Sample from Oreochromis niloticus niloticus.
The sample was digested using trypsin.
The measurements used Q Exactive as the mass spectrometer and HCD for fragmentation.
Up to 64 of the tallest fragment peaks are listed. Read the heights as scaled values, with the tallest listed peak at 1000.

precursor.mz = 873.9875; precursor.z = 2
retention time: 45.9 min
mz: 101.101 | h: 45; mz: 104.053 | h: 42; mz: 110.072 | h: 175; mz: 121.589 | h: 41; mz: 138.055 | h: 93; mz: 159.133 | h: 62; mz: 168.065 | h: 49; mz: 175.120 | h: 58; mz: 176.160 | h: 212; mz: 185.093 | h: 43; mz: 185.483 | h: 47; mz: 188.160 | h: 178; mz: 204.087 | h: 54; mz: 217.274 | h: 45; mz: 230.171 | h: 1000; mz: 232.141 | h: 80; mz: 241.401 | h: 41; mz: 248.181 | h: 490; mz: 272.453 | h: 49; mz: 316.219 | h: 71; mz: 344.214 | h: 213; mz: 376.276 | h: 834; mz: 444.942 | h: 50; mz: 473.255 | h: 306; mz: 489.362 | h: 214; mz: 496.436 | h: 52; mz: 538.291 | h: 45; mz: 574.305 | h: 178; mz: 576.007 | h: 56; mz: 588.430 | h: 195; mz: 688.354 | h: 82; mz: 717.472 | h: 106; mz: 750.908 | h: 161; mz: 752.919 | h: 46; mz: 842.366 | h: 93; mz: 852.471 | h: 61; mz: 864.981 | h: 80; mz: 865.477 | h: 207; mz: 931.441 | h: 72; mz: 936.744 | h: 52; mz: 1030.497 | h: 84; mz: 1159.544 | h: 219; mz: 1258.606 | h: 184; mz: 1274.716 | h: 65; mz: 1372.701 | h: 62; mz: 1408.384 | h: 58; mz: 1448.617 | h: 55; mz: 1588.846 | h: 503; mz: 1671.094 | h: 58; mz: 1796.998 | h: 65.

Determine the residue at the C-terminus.
Lysine, written K.

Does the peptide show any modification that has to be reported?
Yes, the peptide has a TMT 6/10/11-plex tag on the N-terminus and a TMT 6/10/11-plex tag on K13.

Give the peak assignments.
  230.171 whole tag
  316.219 a(1)
  344.214 b(1)
  376.276 y(1)
  473.255 b(2)
  489.362 y(2)
  574.305 b(3)
  588.430 y(3)
  688.354 b(5)
  717.472 y(4)
  864.981 precursor-H2O++
  865.477 precursor-NH3++
  931.441 b(8)
  1030.497 b(9)
  1159.544 b(10)
  1258.606 b(11)
  1274.716 y(11)

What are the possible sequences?
(tmt)-NETGGGEGVEVLK(tmt)
How sure: firm
Also possible: -

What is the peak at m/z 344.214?
m/z 344.214 represents b(1), namely the first residue (N), charge 1+.

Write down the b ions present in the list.
b1, b2, b3, b5, b8, b9, b10 and b11.

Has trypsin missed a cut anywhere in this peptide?
No missed cleavages.

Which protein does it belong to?
Phosphatidylinositol transfer protein alpha isoform (pitpnab, A0A669DSI4), residues 31 to 43.